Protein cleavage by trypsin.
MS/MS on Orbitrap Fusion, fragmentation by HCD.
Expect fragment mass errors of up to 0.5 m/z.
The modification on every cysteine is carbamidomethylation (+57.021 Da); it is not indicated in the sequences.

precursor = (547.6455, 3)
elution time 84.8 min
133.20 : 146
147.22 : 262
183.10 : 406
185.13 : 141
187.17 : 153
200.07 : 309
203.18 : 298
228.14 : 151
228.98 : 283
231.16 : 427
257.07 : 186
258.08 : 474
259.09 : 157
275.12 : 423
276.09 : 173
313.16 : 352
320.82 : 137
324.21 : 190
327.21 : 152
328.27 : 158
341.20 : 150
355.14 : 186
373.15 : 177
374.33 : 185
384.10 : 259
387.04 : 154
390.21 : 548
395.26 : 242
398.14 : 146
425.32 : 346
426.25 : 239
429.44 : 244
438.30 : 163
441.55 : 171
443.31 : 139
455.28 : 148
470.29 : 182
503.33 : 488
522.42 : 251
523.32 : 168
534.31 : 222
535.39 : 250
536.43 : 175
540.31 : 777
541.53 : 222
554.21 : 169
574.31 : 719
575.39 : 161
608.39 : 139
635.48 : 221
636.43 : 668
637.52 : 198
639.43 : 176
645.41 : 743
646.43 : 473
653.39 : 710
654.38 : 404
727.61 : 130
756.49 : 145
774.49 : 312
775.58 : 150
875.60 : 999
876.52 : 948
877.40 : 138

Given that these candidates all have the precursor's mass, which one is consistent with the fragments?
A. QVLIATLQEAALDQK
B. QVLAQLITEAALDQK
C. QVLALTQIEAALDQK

Choose B, QVLAQLITEAALDQK. Matching the b and y ions to the spectrum gives 10 for A, 14 for B and 10 for C.

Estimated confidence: 99%
Matched peaks: 147.22 y1, 275.12 y2, 390.21 y3, 503.33 y4, 574.31 y5, 645.41 y6, 774.49 y7, 875.60 y8, 438.30 y8++, 228.14 b2, 341.20 b3, 540.31 b5, 653.39 b6, 534.31 b10++, 373.15 y3-NH3, 324.21 b3-NH3, 395.26 b4-NH3, 636.43 b6-NH3, 425.32 b8-H2O++, 200.07 a2, 313.16 a3, 575.39 y5 iso1, 637.52 b6-NH3 iso1, 775.58 y7 iso1